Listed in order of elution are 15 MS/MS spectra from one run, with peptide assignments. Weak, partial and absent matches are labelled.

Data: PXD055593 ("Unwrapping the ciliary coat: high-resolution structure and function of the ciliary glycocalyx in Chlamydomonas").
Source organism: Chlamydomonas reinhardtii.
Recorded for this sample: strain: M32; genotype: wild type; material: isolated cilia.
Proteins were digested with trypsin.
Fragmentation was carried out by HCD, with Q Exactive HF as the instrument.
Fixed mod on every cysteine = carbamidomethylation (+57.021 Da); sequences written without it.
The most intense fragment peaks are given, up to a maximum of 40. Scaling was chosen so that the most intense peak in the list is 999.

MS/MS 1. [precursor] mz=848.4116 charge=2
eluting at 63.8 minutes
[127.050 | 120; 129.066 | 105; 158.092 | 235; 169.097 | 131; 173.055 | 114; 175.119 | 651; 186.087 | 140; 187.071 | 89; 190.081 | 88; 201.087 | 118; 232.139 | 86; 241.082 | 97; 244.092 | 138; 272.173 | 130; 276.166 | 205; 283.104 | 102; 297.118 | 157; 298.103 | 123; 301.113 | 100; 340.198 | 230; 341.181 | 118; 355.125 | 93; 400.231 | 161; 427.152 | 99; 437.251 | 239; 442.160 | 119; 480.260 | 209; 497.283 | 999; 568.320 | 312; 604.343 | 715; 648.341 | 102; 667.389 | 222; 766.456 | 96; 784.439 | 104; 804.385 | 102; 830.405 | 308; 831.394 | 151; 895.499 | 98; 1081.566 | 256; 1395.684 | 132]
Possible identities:
* GDQGQEGEEVVAPPAGR (0.90)
Calculated monoisotopic mass: 1694.7860 Da
Error: +13.4 ppm
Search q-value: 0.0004
Species: Chlamydomonas reinhardtii
Neutral mass: 1694.809 Da
Peak labels:
175.119: y1
232.139: y2
400.231: y4
497.283: y5
568.320: y6
667.389: y7
766.456: y8
895.499: y9
1081.566: y11
1395.684: y14
173.055: b2
301.113: b3
158.092: y1-NH3
480.260: y5-NH3
283.104: b3-H2O
129.066: internal AG
169.097: internal AP
186.087: internal QG
187.071: internal EG
244.092: internal DQ

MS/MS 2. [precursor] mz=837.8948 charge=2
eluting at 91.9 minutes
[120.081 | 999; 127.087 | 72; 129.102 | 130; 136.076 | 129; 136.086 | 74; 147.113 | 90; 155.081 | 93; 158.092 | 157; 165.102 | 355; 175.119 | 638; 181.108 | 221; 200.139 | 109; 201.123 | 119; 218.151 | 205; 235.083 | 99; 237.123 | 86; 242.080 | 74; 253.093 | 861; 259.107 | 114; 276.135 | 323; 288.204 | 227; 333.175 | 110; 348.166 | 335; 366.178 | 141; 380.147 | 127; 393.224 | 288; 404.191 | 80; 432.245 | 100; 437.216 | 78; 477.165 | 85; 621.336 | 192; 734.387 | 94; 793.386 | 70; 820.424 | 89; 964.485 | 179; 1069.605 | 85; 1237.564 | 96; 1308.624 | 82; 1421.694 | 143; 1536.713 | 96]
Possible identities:
* FQQVTYDVM[+15.9949]DVDAK (0.95)
Calculated monoisotopic mass: 1673.7607 Da
Error: +8.6 ppm
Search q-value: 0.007
Neutral mass: 1673.775 Da
Peak labels:
147.113: y1
218.151: y2
333.175: y3
432.245: y4
793.386: y7
276.135: b2
404.191: b3
129.102: y1-H2O
200.139: y2-H2O
201.123: y2-NH3
259.107: b2-NH3
380.147: internal TYD
477.165: internal DVM[+15.9949]D
120.081: immonium F
136.076: immonium Y
Likely also present: HDLATGDTESVMELR, 2+, precursor 837.39. Ions: y1 175.119, b2 253.093, y2 288.204, b3 366.178, b4 437.216, y6 734.387, y13 1421.694, y14 1536.713

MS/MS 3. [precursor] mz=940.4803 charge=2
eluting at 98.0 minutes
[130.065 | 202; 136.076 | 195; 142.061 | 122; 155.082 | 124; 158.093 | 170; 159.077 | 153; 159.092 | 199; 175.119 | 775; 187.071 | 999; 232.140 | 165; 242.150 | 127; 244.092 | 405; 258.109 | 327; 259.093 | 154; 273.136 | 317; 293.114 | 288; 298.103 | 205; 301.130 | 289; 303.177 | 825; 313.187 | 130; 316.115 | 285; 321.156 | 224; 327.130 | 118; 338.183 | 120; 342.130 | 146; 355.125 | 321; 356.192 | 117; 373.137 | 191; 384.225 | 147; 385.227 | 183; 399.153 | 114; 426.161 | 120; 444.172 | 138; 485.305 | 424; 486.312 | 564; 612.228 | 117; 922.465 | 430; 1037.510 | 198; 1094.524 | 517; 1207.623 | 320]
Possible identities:
* NWTGTIIGPANTVHDQR (0.90)
Calculated monoisotopic mass: 1878.9337 Da
Error: +6.6 ppm
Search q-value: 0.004
Species: Chlamydomonas reinhardtii
Neutral mass: 1878.946 Da
Peak labels:
175.119: y1
303.177: y2
1037.510: y9
1094.524: y10
1207.623: y11
301.130: b2
158.093: y1-NH3
922.465: b9-H2O
273.136: a2
338.183: internal TVH
159.092: immonium W

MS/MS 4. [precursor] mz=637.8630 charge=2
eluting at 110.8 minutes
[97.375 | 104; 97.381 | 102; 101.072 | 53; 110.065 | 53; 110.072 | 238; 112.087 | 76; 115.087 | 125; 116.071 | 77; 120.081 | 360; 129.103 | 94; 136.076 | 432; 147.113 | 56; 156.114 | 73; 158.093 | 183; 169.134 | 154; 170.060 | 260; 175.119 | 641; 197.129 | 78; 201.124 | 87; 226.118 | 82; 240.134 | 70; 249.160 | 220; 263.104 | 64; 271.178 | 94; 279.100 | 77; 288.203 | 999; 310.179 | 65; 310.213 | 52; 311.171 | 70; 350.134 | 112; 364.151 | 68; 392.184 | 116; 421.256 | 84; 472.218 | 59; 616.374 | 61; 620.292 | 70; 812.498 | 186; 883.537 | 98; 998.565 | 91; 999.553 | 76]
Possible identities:
* IYDAPVGGTLLR (0.99)
Calculated monoisotopic mass: 1273.7030 Da
Error: +6.6 ppm
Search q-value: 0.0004
Neutral mass: 1273.711 Da
Peak labels:
175.119: y1
288.203: y2
616.374: y6
812.498: y8
883.537: y9
998.565: y10
392.184: b3
158.093: y1-NH3
271.178: y2-NH3
249.160: a2
169.134: internal PV-CO
197.129: internal PV
279.100: internal YD
311.171: internal PVGG
350.134: internal YDA
112.087: immonium R-NH3
136.076: immonium Y

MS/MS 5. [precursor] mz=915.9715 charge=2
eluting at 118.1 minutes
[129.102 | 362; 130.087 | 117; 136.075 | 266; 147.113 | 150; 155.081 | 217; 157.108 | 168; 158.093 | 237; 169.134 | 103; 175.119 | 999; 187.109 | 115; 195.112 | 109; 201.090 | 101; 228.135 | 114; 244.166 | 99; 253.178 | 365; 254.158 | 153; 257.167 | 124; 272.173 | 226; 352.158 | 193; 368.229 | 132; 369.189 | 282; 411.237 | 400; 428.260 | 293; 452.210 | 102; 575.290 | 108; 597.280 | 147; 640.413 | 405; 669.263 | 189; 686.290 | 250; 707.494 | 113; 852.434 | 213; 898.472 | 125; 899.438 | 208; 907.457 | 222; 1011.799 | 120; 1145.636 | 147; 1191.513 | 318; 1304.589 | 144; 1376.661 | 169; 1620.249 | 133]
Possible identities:
* RPDAMDVQYDLVPGVR (0.90)
Calculated monoisotopic mass: 1829.9094 Da
Error: +10.4 ppm
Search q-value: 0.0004
Species: Chlamydomonas reinhardtii
Neutral mass: 1829.928 Da
Peak labels:
175.119: y1
428.260: y4
640.413: y6
1145.636: y10
254.158: b2
369.189: b3
686.290: b6
1191.513: b10
1304.589: b11
157.108: y1-H2O
158.093: y1-NH3
411.237: y4-NH3
352.158: b3-NH3
669.263: b6-NH3
907.457: parent-NH3++
155.081: internal PG
228.135: internal VQ
136.075: immonium Y

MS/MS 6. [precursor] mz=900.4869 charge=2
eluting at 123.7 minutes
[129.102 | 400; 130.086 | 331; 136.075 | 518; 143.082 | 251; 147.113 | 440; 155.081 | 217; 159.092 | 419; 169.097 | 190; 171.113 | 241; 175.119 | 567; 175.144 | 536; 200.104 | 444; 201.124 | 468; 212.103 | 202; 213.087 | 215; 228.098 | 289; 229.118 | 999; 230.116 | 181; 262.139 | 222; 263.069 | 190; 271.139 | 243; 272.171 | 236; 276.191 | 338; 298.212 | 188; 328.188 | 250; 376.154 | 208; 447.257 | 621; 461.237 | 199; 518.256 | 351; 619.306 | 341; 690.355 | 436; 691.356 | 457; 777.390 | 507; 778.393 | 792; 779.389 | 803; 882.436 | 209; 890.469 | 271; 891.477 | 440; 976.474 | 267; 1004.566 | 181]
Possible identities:
* VEVAQALLSAGAATGAQDK (0.99)
Calculated monoisotopic mass: 1798.9425 Da
Error: +9.3 ppm
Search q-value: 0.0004
Species: Chlamydomonas reinhardtii
Neutral mass: 1798.959 Da
Peak labels:
147.113: y1
262.139: y2
461.237: y4
518.256: y5
619.306: y6
690.355: y7
976.474: y11
229.118: b2
328.188: b3
129.102: y1-H2O
130.086: y1-NH3
201.124: a2
891.477: parent-H2O++
200.104: internal AGA
212.103: internal ATG-H2O
230.116: internal ATG
271.139: internal AQA
298.212: internal ALL

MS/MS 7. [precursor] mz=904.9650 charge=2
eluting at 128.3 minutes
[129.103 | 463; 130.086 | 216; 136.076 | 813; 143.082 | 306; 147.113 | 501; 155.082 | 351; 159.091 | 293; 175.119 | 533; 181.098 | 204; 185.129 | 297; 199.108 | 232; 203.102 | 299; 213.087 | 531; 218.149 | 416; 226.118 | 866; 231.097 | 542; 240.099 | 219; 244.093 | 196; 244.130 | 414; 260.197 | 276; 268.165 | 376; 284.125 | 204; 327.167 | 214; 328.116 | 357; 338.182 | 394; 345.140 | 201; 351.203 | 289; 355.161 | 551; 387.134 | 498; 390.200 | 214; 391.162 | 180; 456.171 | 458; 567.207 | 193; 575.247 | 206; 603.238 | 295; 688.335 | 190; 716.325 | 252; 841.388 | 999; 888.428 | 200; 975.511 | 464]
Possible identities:
* AATELGYQPDDQFLLK (0.90)
Calculated monoisotopic mass: 1807.8992 Da
Error: +9.0 ppm
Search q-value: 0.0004
Neutral mass: 1807.915 Da
Peak labels:
147.113: y1
260.197: y2
975.511: y8
143.082: b2
244.130: b3
129.103: y1-H2O
130.086: y1-NH3
226.118: b3-H2O
355.161: b4-H2O
688.335: b7-H2O
328.116: internal PDD
391.162: internal DQF
456.171: internal QPDD
603.238: internal PDDQF
716.325: internal PDDQFL
136.076: immonium Y

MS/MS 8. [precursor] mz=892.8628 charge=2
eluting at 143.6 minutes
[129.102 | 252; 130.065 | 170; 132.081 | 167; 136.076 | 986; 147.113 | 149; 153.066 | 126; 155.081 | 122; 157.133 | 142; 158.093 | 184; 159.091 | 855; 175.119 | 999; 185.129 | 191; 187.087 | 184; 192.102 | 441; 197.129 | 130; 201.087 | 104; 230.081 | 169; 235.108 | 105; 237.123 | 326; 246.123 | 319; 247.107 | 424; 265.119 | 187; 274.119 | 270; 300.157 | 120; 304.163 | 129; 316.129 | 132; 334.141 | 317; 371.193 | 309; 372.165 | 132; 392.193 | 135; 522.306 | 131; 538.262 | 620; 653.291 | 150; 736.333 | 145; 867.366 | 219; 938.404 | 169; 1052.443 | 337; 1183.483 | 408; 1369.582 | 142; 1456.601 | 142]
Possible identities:
* YTSWM[+15.9949]NAMMDSFER (0.55)
* YTSWMNAM[+15.9949]MDSFER (0.25)
* YTSWMNAMM[+15.9949]DSFER (0.10)
Neutral mass: 1783.711 Da
Peak labels for the first candidate:
175.119: y1
304.163: y2
538.262: y4
653.291: y5
265.119: b2
158.093: y1-NH3
1456.601: y12-CH4SO
247.107: b2-H2O
334.141: b3-H2O
237.123: a2
235.108: internal SF
246.123: internal SW-CO
274.119: internal SW
136.076: immonium Y
159.091: immonium W

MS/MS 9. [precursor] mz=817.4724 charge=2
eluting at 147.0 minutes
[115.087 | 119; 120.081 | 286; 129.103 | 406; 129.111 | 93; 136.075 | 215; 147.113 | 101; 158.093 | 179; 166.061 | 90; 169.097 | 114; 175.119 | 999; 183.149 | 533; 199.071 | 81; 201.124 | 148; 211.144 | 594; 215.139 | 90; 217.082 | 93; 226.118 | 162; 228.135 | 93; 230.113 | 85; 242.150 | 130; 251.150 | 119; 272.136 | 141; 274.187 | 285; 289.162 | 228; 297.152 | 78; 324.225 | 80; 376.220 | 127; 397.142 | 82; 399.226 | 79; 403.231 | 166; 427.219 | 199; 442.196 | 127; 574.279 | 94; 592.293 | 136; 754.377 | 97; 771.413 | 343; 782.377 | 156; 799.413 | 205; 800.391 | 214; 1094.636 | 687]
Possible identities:
* LPLTDPLLPSIQGNR (0.90)
Calculated monoisotopic mass: 1632.9199 Da
Error: +6.3 ppm
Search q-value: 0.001
Species: Chlamydomonas reinhardtii
Neutral mass: 1632.930 Da
Peak labels:
175.119: y1
289.162: y2
771.413: y7
1094.636: y10
211.144: b2
324.225: b3
158.093: y1-NH3
272.136: y2-NH3
754.377: y7-NH3
183.149: a2
199.071: internal TD-H2O
201.124: internal SI
215.139: internal LT
217.082: internal TD
242.150: internal IQ
427.219: internal PLTD

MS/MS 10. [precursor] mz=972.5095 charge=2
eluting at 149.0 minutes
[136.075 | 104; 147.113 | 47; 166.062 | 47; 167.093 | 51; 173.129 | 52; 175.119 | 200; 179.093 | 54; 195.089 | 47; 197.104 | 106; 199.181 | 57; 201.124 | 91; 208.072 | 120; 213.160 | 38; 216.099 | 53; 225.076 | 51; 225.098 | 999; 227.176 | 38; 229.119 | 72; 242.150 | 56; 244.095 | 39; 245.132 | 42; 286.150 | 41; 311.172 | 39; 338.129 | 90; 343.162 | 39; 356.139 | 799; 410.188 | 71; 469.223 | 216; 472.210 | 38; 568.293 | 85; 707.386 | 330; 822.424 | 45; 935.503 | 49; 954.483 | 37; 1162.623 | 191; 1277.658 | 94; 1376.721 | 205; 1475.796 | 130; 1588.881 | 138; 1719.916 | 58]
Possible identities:
* SHMLVVDNLLDLQYQR (0.99)
Calculated monoisotopic mass: 1942.9935 Da
Error: +5.6 ppm
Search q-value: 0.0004
Species: Chlamydomonas reinhardtii
Neutral mass: 1943.004 Da
Peak labels:
175.119: y1
707.386: y5
822.424: y6
935.503: y7
1162.623: y9
1277.658: y10
1376.721: y11
1475.796: y12
1588.881: y13
1719.916: y14
225.098: b2
356.139: b3
469.223: b4
568.293: b5
286.150: y2-NH3
338.129: b3-H2O
197.104: a2
199.181: internal LL-CO
201.124: internal LD-CO
213.160: internal LV
227.176: internal LL
229.119: internal LD
242.150: internal LQ
245.132: internal ML
343.162: internal DNL
136.075: immonium Y

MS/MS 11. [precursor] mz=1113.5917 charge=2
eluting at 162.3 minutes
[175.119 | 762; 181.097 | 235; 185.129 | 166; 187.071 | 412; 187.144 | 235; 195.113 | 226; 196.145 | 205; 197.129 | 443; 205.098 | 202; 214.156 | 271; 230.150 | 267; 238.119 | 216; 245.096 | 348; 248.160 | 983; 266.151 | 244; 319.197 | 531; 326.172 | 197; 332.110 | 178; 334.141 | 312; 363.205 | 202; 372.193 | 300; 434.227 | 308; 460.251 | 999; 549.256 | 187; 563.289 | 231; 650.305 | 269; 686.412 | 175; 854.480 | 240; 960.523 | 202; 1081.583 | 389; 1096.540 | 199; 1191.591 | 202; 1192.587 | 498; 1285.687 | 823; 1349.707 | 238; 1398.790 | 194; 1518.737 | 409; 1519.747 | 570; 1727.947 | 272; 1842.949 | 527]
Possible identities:
* QIPMTQGIRPLDLLTDDATK (0.90)
Calculated monoisotopic mass: 2225.1726 Da
Error: -1.7 ppm
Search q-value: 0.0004
Neutral mass: 2225.169 Da
Peak labels:
248.160: y2
319.197: y3
434.227: y4
549.256: y5
650.305: y6
230.150: y2-H2O
214.156: a2
326.172: internal PLD
332.110: internal TDD

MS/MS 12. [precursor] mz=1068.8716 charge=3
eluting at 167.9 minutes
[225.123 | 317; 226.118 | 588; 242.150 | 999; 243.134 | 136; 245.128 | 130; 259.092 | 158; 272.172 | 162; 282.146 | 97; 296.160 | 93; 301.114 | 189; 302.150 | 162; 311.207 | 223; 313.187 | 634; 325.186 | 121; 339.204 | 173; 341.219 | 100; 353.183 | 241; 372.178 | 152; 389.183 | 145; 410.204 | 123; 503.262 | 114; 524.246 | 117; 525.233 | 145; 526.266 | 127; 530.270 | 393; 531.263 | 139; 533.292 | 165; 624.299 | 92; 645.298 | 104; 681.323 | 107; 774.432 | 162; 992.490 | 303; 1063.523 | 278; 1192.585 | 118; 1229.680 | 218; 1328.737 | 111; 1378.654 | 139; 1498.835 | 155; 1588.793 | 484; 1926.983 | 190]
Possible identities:
* LQALEEPFGSAAPGALPLWEAPLHDM[+15.9949]QSGR (0.60)
Neutral mass: 3203.593 Da
Peak labels:
242.150: b2
313.187: b3
302.150: y3-NH3
530.270: y5-CH4SO
645.298: y6-CH4SO
992.490: y9-CH4SO
1063.523: y10-CH4SO
1378.654: y12-CH4SO
1588.793: y14-CH4SO
1926.983: y18-CH4SO
225.123: b2-NH3
296.160: b3-NH3
226.118: internal APG
339.204: internal PGAL
372.178: internal LEE
389.183: internal PFGS
526.266: internal PLWE

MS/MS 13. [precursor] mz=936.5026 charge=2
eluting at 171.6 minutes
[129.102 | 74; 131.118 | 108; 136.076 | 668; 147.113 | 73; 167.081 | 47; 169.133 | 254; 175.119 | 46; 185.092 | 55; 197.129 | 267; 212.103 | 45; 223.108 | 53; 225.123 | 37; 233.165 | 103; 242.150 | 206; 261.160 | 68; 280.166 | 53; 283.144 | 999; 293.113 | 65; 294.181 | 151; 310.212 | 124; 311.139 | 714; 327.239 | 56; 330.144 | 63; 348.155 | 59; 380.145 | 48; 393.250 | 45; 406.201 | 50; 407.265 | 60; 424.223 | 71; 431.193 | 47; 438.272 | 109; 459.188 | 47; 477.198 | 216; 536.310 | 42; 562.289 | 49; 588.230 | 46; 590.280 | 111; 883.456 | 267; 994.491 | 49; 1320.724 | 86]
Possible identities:
* YFLQPVLQPSYELFK (0.99)
Calculated monoisotopic mass: 1870.9869 Da
Error: +2.0 ppm
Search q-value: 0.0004
Neutral mass: 1870.991 Da
Peak labels:
147.113: y1
294.181: y2
407.265: y3
536.310: y4
883.456: y7
1320.724: y11
311.139: b2
424.223: b3
129.102: y1-H2O
994.491: y8-NH3
283.144: a2
167.081: internal PS-H2O
169.133: internal PV-CO
185.092: internal PS
197.129: internal PV
233.165: internal FL-CO
242.150: internal LQ
261.160: internal FL
293.113: internal YE
310.212: internal PVL
330.144: internal PSY-H2O
348.155: internal PSY
380.145: internal SYE
406.201: internal YEL
438.272: internal LQPV
477.198: internal PSYE
590.280: internal PSYEL
136.076: immonium Y

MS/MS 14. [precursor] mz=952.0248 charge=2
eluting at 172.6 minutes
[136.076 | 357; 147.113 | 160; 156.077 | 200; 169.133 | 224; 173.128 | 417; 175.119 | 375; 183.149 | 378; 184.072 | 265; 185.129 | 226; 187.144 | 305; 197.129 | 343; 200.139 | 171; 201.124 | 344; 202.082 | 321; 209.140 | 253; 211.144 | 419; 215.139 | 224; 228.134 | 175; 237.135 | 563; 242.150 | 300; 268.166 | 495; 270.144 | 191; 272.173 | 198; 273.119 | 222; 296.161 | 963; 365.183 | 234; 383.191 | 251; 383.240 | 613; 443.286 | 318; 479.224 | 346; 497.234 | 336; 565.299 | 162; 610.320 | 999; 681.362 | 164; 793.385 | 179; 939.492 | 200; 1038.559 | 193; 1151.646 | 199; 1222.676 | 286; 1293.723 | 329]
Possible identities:
* [-17.0265]-QLASNIAALVDDLNVHVK (0.99)
Calculated monoisotopic mass: 1902.0211 Da
Error: +7.3 ppm
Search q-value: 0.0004
Species: Chlamydomonas reinhardtii
Neutral mass: 1902.035 Da
Peak labels:
147.113: y1
383.240: y3
939.492: y8
1038.559: y9
1151.646: y10
1222.676: y11
1293.723: y12
296.161: b3
383.191: b4
497.234: b5
610.320: b6
681.362: b7
365.183: b4-H2O
479.224: b5-H2O
197.129: a2
268.166: a3
184.072: internal SN-H2O
185.129: internal LA
200.139: internal NI-CO
202.082: internal SN
209.140: internal VH-CO
228.134: internal NI
237.135: internal VH
273.119: internal ASN

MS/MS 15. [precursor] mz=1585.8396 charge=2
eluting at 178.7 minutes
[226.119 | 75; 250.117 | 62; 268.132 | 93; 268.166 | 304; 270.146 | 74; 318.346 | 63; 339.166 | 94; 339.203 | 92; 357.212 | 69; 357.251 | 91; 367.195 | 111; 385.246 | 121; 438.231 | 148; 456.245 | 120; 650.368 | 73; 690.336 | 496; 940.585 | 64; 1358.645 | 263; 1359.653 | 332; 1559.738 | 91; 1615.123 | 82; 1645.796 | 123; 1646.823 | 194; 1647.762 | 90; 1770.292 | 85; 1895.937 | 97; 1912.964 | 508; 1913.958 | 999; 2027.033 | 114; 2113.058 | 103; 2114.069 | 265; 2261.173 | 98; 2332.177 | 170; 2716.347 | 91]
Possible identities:
* ATLVAPTSVAFSLPAVSSLPAATAAADCNAAVR (0.60)
Neutral mass: 3169.665 Da
Peak labels:
690.336: y6
1358.645: y14
1645.796: y17
1912.964: y20
2113.058: y22
385.246: b4
1895.937: y20-NH3
268.166: b3-H2O
357.251: a4
270.146: internal APT
456.245: internal PTSVA
1359.653: y14 isotope
1913.958: y20 isotope